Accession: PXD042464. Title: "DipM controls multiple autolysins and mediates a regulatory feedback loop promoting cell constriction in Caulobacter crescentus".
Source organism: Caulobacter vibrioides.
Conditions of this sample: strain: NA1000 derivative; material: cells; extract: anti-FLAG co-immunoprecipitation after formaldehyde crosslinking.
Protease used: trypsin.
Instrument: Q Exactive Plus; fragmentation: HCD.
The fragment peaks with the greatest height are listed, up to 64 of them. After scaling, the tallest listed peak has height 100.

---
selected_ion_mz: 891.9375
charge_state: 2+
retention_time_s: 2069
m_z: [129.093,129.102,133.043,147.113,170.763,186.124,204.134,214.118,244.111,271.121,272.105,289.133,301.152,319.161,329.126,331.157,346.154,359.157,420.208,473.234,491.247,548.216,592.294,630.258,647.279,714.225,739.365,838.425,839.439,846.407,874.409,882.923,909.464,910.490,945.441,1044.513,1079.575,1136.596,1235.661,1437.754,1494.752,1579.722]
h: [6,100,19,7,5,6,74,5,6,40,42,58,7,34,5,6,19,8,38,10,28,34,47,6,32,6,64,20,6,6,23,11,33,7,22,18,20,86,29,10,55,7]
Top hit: C[+57.0215]KGSDVGGIAVFTATDGK (99%)
Mods: carbamidomethylation on C1
Error: -0.8 ppm
Share of listed intensity explained: 93%
Bond coverage: 14 of 17
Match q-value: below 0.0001
Source protein: Uncharacterized protein (CCNA_00398, A0A0H3C6R0)
Observed mass: 1781.860 Da
Annotation: 129.102: y1-H2O, 1136.596: y12, 204.134: y2, 739.365: y7, 289.133: b2, 1494.752: y16, 592.294: y6, 272.105: b2-NH3, 271.121: b2-H2O, 420.208: y4, 319.161: y3, 548.216: b5, 909.464: y9, 647.279: b6, 1235.661: y13, 491.247: y5, 874.409: b9, 945.441: b10, 838.425: y8, 1079.575: y11, 346.154: b3, 133.043: a1, 1044.513: b11, 882.923: p-H2O++, 359.157: GSDV internal, 147.113: y1, 301.152: y3-H2O, 186.124: y2-H2O, 630.258: b6-NH3, 329.126: b3-NH3, 214.118: VGG internal